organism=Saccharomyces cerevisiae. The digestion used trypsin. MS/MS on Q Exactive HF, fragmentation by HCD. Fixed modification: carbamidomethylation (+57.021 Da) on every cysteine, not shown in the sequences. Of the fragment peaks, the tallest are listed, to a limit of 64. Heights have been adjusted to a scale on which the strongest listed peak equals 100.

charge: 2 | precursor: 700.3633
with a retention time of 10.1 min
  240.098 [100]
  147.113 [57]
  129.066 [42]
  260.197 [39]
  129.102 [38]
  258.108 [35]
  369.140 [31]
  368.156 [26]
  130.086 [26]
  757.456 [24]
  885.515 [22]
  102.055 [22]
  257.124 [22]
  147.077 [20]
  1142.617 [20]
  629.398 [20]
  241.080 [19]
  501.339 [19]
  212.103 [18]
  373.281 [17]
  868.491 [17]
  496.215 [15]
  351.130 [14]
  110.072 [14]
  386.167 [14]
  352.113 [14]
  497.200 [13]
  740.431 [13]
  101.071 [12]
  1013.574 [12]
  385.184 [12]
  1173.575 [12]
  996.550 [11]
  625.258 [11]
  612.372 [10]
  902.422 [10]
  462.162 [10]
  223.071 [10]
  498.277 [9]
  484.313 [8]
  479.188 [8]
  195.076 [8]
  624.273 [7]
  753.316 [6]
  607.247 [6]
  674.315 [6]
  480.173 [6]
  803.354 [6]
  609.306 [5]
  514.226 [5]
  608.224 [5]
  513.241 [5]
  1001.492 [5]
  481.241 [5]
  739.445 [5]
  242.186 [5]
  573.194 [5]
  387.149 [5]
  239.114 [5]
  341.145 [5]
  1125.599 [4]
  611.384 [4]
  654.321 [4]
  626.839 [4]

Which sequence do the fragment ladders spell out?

A precursor at m/z 700.3633 with charge 2+ means a neutral mass of 1398.712 Da.

y ladder, read from the C-terminal end, beginning with water plus a proton (19.018):
y1 147.113: +128.095 = K
y2 260.197: +113.084 = L/I
y3 373.281: +113.084 = L/I
y4 501.339: +128.058 = Q
y5 629.398: +128.059 = Q
y6 757.456: +128.058 = Q
y7 885.515: +128.059 = Q
y8 1013.574: +128.059 = Q
y9 1142.617: +129.043 = E
Subtracting the last y ion from MH+: 257.10 = maybe A + W, or C(+57.02) + P, or E + Q; order not shown

The b series is read from the N-terminus and starts from a proton (1.007):
b2 258.108: +257.101 = maybe A + W, or C(+57.02) + P, or E + Q; order not shown
b3 387.149: +129.041 = E

These steps get as far as {257.101}EQQQQQLLK, leaving the gaps open. Any L could be I.

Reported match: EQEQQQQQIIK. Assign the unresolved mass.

- EQ: calculated 257.101, observed 257.101
Its calculated mass is 1398.710 Da, and the precursor gives 1398.712.

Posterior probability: 0.99
Fragment assignments: {"y1": 147.113, "y2": 260.197, "y3": 373.281, "y4": 501.339, "y5": 629.398, "y6": 757.456, "y7": 885.515, "y8": 1013.574, "y9": 1142.617, "b2": 258.108, "b3": 387.149, "y1-H2O": 129.102, "y1-NH3": 130.086, "y2-H2O": 242.186, "y4-NH3": 484.313, "y5-NH3": 612.372, "y6-NH3": 740.431, "y7-NH3": 868.491, "y8-NH3": 996.550, "y9-NH3": 1125.599, "y10-H2O 2+": 626.839, "b2-H2O": 240.098, "b2-NH3": 241.080, "b3-H2O": 369.140, "b4-H2O": 497.200, "b5-H2O": 625.258, "b6-H2O": 753.316, "a1": 102.055, "int. QQ": 257.124, "int. QEQ-H2O": 368.156, "int. QQQ": 385.184, "int. QEQ": 386.167, "int. QQQQ": 513.241, "int. QEQQ": 514.226, "imm. Q": 101.071}